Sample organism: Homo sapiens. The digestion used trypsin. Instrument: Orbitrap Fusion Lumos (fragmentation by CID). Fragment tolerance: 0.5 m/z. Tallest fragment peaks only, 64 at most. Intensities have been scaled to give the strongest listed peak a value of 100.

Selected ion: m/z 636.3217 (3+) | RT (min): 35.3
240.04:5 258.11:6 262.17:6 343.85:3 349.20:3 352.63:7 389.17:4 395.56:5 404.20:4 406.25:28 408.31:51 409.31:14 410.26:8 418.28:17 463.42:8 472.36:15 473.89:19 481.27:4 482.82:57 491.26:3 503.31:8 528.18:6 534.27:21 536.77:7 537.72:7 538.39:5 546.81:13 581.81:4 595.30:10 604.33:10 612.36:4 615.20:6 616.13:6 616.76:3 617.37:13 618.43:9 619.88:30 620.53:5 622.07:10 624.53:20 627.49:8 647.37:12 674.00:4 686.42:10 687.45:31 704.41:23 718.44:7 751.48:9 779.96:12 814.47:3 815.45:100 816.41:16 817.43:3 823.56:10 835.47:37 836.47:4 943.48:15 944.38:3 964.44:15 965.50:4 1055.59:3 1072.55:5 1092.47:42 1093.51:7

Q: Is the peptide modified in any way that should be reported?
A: Yes, it has a TMT 6/10/11-plex tag on the N-terminus.

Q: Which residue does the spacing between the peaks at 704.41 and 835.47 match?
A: Spacing 131.06 -> methionine (M), residue mass 131.04.

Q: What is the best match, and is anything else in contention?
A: (+229.16)-SSVNSMEQPALQGSSR
Confidence: firm
Lower-ranked matches: nothing close

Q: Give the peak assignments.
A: 262.17 is y2; 349.20 is y3; 389.17 is y4-NH3; 404.20 is b2; 406.25 is y4; 408.31 is y8 2+; 418.28 is b6 2+; 463.42 is y9-H2O 2+; 472.36 is y9 2+; 482.82 is b7 2+; 503.31 is b3; 534.27 is y5; 536.77 is y10 2+; 546.81 is b8 2+; 595.30 is b9 2+; 617.37 is b4; 622.07 is b10-H2O 2+; 647.37 is y6; 686.42 is b5-H2O; 687.45 is b11 2+; 704.41 is b5; 718.44 is y7; 751.48 is b12 2+; 779.96 is b13 2+; 814.47 is b14-H2O 2+; 815.45 is y8; 816.41 is y8 iso1; 823.56 is b14 2+; 835.47 is b6; 836.47 is b6 iso1; 943.48 is y9; 944.38 is y9 iso1; 964.44 is b7; 965.50 is b7 iso1; 1072.55 is y10; 1092.47 is b8; 1093.51 is b8 iso1

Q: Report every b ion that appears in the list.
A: b2, b3, b4, b5, b6, b7, b8, b9, b11, b12, b13 and b14.

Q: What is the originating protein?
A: KAT8 regulatory NSL complex subunit 1 (KANSL1, Q7Z3B3), residues 232 to 247.

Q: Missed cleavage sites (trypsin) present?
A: Count: 0.